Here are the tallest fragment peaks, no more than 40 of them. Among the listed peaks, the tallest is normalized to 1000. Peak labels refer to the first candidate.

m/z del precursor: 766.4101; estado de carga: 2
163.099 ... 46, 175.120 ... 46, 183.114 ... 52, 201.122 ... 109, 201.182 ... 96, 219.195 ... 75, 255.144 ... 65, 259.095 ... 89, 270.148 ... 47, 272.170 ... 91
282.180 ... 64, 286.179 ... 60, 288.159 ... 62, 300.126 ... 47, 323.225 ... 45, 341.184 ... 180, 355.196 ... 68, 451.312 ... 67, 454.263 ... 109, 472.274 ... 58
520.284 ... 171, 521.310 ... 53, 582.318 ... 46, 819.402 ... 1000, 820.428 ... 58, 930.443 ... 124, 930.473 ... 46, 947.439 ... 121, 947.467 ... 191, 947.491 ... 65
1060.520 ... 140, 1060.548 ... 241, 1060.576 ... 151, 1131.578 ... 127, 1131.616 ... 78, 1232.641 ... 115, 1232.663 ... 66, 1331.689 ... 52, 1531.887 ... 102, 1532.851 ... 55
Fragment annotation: y1 +R 175.12, y2 +P 272.17, y4 +TF 520.28, y7 +PSD 819.40, y8 +Q 947.47, y9 +L 1060.55, y10 +A 1131.58, y11 +T 1232.64, y12 +V 1331.69, b2 +IS 201.12, b5 +VTA 472.27, y2-NH3 255.14, y8-NH3 930.44, b2-H2O 183.11, b3-H2O 282.18, b5-H2O 454.26
Proposed sequence: ISVTALQPSDTFPR (confidence 0.99)
PTMs: none
Formula: C68H110N18O22
Calculated monoisotopic mass: 1530.8042 Da
Precursor mass error: +0.9 ppm
Explained intensity: 58%
Residues whose order the peaks leave open: I1-S2, P8-D10, T11-F12

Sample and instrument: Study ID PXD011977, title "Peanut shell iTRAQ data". Source organism: Arachis hypogaea. Sample conditions: run type: fraction series; material: shell; extract: high-pH reversed-phase peptide fraction; itraq channels: mixed treatment conditions. The peptides come from proteins digested with trypsin. Instrument | TripleTOF 5600.